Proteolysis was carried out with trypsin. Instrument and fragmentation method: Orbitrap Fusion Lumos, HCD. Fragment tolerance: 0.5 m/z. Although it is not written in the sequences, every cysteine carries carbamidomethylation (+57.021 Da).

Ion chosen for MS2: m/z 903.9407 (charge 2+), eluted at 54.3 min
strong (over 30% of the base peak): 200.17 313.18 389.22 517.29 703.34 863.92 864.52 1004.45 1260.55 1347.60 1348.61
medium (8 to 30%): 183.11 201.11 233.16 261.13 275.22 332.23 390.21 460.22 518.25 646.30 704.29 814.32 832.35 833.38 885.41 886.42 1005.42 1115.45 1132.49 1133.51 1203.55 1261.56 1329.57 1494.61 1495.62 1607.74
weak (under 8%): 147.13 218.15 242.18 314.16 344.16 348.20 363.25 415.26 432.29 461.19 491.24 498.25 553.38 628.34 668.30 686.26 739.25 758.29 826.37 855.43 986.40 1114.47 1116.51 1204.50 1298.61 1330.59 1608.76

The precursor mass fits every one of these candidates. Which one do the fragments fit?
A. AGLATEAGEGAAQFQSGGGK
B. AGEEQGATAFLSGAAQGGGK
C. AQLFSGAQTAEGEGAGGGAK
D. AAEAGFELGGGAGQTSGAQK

Choose C, AQLFSGAQTAEGEGAGGGAK. Match counts for b and y ions: 5 for A, 3 for B, 19 for C and 5 for D.

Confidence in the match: 0.90
Peaks accounted for: b2 or y2-H2O = 200.17, y9 = 703.34, y16 = 1347.60, y7 = 517.29, y5 = 389.22, b3 = 313.18, y12 = 1004.45, y15 = 1260.55, y16 isotope = 1348.61, y10 = 832.35, y17 = 1494.61, y9 isotope = 704.29, y4 = 332.23, y13 = 1132.49, y6 or b4 = 460.22, b2-NH3 = 183.11, b9-H2O or y11-NH3 = 886.42, y15 isotope = 1261.56, y13-NH3 = 1115.45, y11-H2O = 885.41, y17 isotope = 1495.62, y14 = 1203.55, y7 isotope = 518.25, y12 isotope = 1005.42, y13 isotope = 1133.51, y8 = 646.30, y5 isotope = 390.21, y3 = 275.22, y10-H2O = 814.32, y18 = 1607.74, y10 isotope = 833.38, b14-H2O or y16-H2O = 1329.57, y13-H2O = 1114.47, y14 isotope = 1204.50, y1 = 147.13, y13-NH3 isotope = 1116.51, a4 = 432.29, y18 isotope = 1608.76, y2 = 218.15, y9-NH3 = 686.26, y12-H2O = 986.40, y8-H2O = 628.34